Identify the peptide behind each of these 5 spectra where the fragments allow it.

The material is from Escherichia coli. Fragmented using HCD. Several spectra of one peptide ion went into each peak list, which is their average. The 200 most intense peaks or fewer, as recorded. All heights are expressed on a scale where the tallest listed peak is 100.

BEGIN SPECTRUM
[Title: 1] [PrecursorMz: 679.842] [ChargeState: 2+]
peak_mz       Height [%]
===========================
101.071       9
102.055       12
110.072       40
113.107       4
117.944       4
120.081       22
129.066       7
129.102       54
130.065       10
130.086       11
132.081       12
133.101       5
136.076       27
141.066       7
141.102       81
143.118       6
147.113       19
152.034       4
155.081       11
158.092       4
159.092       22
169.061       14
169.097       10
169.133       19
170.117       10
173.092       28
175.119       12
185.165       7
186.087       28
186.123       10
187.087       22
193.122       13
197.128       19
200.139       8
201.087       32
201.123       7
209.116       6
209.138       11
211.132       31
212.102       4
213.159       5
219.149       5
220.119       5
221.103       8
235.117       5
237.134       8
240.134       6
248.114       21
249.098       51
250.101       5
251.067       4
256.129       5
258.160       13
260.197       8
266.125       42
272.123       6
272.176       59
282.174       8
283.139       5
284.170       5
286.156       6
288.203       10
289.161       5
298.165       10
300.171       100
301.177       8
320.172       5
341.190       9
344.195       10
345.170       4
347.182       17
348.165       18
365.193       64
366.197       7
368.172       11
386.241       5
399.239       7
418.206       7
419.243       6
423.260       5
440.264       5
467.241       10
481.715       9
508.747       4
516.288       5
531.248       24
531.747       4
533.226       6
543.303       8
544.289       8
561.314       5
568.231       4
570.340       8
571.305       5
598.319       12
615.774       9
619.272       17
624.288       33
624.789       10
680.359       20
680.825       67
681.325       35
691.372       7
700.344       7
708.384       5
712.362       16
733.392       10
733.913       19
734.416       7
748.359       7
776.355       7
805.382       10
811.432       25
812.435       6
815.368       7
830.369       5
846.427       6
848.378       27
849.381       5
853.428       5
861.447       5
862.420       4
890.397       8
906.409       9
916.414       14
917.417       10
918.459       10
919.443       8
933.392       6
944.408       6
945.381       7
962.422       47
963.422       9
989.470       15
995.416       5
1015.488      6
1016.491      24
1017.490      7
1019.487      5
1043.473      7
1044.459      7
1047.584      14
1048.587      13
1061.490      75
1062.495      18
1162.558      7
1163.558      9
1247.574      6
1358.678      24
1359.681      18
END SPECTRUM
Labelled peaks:
immonium E: 102.06
immonium H: 110.07
immonium F: 120.08
y1-18: 129.10
y1-17: 130.09
y1: 147.11
a2: 169.13
b2: 197.13
y2: 284.17
y3: 341.19
b3: 344.20
y4: 440.26
y5: 571.31
y6: 700.34
y7: 815.37
y8: 916.41
y8 M+1: 917.42
y9: 1015.49
y10: 1162.56
y10 M+1: 1163.56
prec: 1358.68
prec M+1: 1359.68
What it could be:
* PVFVTDEMVGHK - 90%
Matched intensity: 16%

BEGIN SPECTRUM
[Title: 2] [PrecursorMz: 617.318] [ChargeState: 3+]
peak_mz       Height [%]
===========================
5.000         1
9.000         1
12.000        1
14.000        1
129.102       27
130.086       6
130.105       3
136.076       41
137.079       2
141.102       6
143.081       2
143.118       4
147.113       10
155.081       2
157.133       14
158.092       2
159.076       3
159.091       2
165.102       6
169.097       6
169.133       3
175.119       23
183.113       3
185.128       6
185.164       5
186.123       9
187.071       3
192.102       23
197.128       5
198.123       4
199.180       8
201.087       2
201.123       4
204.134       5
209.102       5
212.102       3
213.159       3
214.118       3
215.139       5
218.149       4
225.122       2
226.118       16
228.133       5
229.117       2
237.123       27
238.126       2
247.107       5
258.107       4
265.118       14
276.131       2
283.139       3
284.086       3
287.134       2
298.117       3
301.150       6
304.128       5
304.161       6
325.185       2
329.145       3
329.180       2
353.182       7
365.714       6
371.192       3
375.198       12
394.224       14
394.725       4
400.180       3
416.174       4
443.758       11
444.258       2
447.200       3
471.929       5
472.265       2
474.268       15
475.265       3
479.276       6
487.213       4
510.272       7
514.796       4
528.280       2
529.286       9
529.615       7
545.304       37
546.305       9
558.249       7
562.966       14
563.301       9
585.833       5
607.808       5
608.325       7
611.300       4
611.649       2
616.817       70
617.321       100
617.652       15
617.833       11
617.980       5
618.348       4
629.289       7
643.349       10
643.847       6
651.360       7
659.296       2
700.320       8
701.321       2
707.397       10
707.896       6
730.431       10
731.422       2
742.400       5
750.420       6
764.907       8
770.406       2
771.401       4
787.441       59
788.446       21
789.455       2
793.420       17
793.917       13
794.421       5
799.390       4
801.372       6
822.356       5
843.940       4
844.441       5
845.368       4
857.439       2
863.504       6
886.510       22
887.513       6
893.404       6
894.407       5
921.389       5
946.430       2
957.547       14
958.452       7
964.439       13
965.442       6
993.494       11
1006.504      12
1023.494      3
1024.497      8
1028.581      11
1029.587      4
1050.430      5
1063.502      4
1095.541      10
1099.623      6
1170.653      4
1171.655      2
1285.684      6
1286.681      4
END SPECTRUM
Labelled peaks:
immonium Y: 136.08
immonium Y M+1: 137.08
y1-17: 158.09
y1: 175.12
int. AAA: 214.12
int. AVG: 228.13
a2: 237.12
a2 M+1: 238.13
b2-18: 247.11
int. DAA: 258.11
b2: 265.12
y2-17: 287.13
b3-18: 304.13
y2: 304.16
int. DAAA: 329.15
int. AVAE: 371.19
y3: 375.20
y4: 474.27
y4 M+1: 475.27
y15(3+): 510.27
y5-17: 528.28
y16(3+): 529.29
y16(3+) M+1: 529.62
y5: 545.30
y5 M+1: 546.31
y17(3+): 562.97
y17(3+) M+1: 563.30
prec-17(3+): 611.65
prec(3+): 617.32
prec(3+) M+1: 617.65
prec(3+) M+2: 617.98
y15(2+): 764.91
y7-17: 771.40
y16(2+): 793.42
y16(2+) M+1: 793.92
y16(2+) M+2: 794.42
y17(2+): 843.94
y17(2+) M+1: 844.44
b10-17: 946.43
What it could be:
* YTGNKDAAAAVGK(cm)AVAER - 90%
Matched intensity: 36%

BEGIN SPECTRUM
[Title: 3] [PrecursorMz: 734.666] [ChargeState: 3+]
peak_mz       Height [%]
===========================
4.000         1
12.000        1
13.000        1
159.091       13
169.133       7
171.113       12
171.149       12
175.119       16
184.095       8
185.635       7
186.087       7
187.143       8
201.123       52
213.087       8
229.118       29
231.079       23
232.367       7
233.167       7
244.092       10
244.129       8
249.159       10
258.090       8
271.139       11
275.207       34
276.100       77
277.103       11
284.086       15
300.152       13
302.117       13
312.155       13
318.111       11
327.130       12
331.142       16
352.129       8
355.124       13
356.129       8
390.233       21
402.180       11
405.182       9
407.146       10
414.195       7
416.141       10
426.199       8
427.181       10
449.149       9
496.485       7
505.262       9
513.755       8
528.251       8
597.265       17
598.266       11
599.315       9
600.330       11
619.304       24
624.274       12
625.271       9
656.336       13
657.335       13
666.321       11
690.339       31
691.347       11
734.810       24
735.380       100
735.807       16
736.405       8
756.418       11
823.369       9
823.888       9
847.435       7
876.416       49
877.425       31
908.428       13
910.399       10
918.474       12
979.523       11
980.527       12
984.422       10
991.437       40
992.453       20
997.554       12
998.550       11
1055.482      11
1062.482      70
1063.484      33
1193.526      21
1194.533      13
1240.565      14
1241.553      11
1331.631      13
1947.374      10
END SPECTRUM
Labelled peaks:
immonium W: 159.09
y4-18(2+): 244.13
int. SGM-18: 258.09
y2: 275.21
int. SGM: 276.10
int. SGM M+1: 277.10
int. MAD: 318.11
y3: 390.23
int. SGMM: 407.15
int. ANDD: 416.14
int. MMAD: 449.15
y4: 505.26
y10(2+): 597.27
y5: 619.30
y6: 690.34
y6 M+1: 691.35
y7: 876.42
y7 M+1: 877.43
y8: 991.44
y8 M+1: 992.45
y9: 1062.48
y9 M+1: 1063.48
y10: 1193.53
y10 M+1: 1194.53
What it could be:
* IISGEFSSGMMADWANDDKK - 90%
Matched intensity: 41%

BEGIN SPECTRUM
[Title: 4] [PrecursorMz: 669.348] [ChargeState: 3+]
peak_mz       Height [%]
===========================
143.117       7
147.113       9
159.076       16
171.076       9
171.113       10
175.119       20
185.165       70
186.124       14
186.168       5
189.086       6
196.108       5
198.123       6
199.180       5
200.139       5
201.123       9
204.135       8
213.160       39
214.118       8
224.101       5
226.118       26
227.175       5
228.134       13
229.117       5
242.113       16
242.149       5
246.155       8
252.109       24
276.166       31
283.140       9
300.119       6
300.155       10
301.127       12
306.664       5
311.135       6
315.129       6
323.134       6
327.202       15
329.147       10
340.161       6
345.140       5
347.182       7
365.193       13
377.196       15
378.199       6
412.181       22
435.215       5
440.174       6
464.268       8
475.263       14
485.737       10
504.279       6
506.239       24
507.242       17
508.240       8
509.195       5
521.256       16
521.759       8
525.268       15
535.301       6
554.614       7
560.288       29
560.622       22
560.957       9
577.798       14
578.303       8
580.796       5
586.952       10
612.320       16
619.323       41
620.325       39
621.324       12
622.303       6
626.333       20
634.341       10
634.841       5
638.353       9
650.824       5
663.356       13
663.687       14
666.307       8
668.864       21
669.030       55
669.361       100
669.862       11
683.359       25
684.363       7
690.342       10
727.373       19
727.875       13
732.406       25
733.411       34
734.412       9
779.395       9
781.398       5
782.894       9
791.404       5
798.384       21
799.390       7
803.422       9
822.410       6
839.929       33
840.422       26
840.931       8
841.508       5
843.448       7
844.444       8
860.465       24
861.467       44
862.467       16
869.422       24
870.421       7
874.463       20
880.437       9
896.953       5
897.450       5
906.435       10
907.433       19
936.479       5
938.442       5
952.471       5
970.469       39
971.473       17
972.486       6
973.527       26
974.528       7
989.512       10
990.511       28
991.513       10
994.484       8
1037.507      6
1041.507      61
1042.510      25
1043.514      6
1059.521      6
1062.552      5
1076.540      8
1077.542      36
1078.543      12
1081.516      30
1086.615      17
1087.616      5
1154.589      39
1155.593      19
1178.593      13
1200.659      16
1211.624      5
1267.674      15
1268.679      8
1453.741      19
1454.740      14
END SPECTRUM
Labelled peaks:
y1: 175.12
a2: 185.17
a2 M+1: 186.17
b2: 213.16
y2: 276.17
int. GEI: 300.16
y5(2+): 306.66
b3: 327.20
y8(2+): 435.22
y4: 475.26
y9(2+): 485.74
y10(2+): 521.26
y10(2+) M+1: 521.76
y16(3+): 560.62
y16(3+) M+1: 560.96
y11(2+): 577.80
y11(2+) M+1: 578.30
y5: 612.32
y12(2+): 634.34
y12(2+) M+1: 634.84
y6: 683.36
y6 M+1: 684.36
y13-17(2+): 690.34
y14(2+): 727.37
y14(2+) M+1: 727.88
y15-18(2+): 782.89
y7: 798.38
y7 M+1: 799.39
y8: 869.42
y8 M+1: 870.42
y9: 970.47
y9 M+1: 971.47
y9 M+2: 972.49
y10: 1041.51
y10 M+1: 1042.51
y10 M+2: 1043.51
y11: 1154.59
y11 M+1: 1155.59
y12: 1267.67
y12 M+1: 1268.68
y14: 1453.74
y14 M+1: 1454.74
What it could be:
* VINPQ(deam)GEIIATADAHQATR - 65%
* VIN(deam)PQGEIIATADAHQATR - 35%
Positional isomers that this scan does not fully resolve.

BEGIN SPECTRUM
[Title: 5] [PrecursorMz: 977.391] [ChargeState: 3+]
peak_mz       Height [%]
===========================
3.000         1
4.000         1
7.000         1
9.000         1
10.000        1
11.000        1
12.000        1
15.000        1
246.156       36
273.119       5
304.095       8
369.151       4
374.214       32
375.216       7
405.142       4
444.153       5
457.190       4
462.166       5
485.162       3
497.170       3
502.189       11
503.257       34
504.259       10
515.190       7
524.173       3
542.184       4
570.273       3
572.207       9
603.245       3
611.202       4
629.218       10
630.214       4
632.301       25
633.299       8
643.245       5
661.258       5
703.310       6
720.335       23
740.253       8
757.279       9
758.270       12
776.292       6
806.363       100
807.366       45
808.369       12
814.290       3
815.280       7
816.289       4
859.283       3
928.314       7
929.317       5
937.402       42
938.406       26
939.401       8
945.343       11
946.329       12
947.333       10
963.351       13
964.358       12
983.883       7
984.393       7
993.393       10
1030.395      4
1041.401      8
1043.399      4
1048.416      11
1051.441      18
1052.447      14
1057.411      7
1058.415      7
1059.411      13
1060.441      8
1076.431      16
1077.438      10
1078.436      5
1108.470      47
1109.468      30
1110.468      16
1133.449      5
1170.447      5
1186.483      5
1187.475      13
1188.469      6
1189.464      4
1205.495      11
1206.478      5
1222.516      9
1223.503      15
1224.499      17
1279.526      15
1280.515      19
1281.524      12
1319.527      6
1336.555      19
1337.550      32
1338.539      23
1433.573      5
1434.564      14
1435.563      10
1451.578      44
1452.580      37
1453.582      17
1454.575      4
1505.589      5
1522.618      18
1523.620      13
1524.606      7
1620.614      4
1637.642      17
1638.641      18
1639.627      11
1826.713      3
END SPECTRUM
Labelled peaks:
y2: 246.16
int. GMD: 304.10
y3: 374.21
y3 M+1: 375.22
int. TGMD: 405.14
b5-18: 485.16
y4: 503.26
y4 M+1: 504.26
b6-18: 542.18
y11-17(2+): 603.25
y5: 632.30
y5 M+1: 633.30
y7: 806.36
y7 M+1: 807.37
y7 M+2: 808.37
y8: 937.40
y8 M+1: 938.41
y8 M+2: 939.40
y9: 1051.44
y9 M+1: 1052.45
y10: 1108.47
y10 M+1: 1109.47
y10 M+2: 1110.47
y11-17: 1205.50
y11-17 M+1: 1206.48
y11: 1222.52
y12: 1279.53
y12 M+1: 1280.52
y12 M+2: 1281.52
y13-17: 1319.53
y13: 1336.56
y14-17: 1433.57
What it could be:
* NDGSEGM(ox)LGAGTGMDANGGNGNMSSEEQAR - 45%
* NDGSEGMLGAGTGM(ox)DANGGNGNMSSEEQAR - 40%
Positional isomers that this scan does not fully resolve.